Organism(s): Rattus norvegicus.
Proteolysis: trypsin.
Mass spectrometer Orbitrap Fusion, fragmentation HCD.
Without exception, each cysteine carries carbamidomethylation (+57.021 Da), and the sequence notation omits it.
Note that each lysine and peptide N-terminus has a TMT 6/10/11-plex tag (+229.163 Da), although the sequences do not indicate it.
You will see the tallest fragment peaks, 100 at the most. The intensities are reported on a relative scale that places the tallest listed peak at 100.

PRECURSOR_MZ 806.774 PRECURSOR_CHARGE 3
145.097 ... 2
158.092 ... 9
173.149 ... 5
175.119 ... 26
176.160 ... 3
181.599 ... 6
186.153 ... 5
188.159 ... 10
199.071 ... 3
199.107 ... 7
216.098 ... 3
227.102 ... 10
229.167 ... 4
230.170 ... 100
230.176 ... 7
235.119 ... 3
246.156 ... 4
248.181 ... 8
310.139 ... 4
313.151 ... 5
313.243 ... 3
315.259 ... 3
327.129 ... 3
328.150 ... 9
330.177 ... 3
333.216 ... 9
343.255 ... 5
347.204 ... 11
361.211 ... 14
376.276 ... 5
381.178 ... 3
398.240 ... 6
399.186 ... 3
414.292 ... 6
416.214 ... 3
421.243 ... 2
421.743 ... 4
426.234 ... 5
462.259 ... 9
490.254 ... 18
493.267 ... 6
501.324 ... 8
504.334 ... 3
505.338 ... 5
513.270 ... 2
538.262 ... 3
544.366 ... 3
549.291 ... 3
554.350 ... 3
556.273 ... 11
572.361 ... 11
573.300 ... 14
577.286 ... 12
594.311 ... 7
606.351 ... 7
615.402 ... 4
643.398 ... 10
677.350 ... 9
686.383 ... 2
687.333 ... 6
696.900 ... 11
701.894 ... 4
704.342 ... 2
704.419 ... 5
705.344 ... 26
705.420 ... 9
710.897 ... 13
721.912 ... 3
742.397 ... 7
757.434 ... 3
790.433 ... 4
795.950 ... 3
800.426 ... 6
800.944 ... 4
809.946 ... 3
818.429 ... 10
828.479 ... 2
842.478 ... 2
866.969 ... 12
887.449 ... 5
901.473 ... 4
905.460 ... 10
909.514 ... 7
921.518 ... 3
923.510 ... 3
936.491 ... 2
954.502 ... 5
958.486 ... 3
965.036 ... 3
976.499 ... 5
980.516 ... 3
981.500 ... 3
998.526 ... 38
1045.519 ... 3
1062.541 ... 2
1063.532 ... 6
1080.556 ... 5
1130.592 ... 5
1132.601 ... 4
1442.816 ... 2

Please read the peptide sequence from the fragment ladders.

Given a precursor m/z of 806.774 and a charge of 3+, the neutral mass equals 2417.300 Da.

Stepping through the y ions from the C-terminus, beginning from water plus a proton (19.018):
y1 175.119: +156.101 = R
y2 246.156: +71.037 = A
y3 347.204: +101.048 = T
y5 573.300: +226.096 = possibly E + P (order not shown)
y6 686.383: +113.083 = L/I
y? 800.426: +114.043 = a gap consistent with N, or G + G
y? 901.473: +101.047 = T
y? 998.526: +97.053 = P
y? 1442.816: +444.290 = possibly K(+229.16) + S (order not shown)
Subtracting the last y ion from MH+: 975.49 = a gap (residues unknown)

b series read N-terminus first; origin at a proton (1.007):
b1 361.211: +360.204 = M with the terminal +229.16
b2 490.254: +129.043 = E
b3 577.286: +87.032 = S
b4 705.344: +128.058 = Q
b5 818.429: +113.085 = L/I
b6 905.460: +87.031 = S
b7 976.499: +71.039 = A
b8 1063.532: +87.033 = S

Joining the ladders at b 1063.532 and y 998.526: 357.26 = K(+229.16)

The steps fix MESQLSASKPT[114.043]L[226.096]TAR, where a mass stands for residues that they leave open. Leu and Ile weigh the same, so both are written L.

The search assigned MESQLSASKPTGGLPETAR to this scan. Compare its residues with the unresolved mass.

Gap 114.043 -> GG (114.043)
Gap 226.096 -> PE (226.095)
Calculated mass 2417.299 Da; observed 2417.300 Da.

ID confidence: 99%
Interpreted peaks:
175.119  y1
246.156  y2
347.204  y3
573.300  y5
686.383  y6
800.426  y8
901.473  y9
998.526  y10
1442.816  y12
721.912  y12(2+)
757.434  y13(2+)
800.944  y14(2+)
921.518  y16(2+)
965.036  y17(2+)
361.211  b1
490.254  b2
577.286  b3
705.344  b4
818.429  b5
905.460  b6
976.499  b7
1063.532  b8
710.897  b9(2+)
809.946  b11(2+)
866.969  b13(2+)
923.510  b14(2+)
158.092  y1-NH3
330.177  y3-NH3
556.273  y5-NH3
980.516  y10-H2O
981.500  y10-NH3
687.333  b4-H2O
887.449  b6-H2O
958.486  b7-H2O
1045.519  b8-H2O
701.894  b9-H2O(2+)
333.216  a1
462.259  a2
549.291  a3
677.350  a4
790.433  a5
199.107  internal PT
216.098  internal SQ
227.102  internal PE
310.139  internal PET-H2O
313.151  internal PTGG
328.150  internal PET
399.186  internal PETA
416.214  internal SQLS
426.234  internal PTGGL
643.398  internal SKPT
230.170  intact tag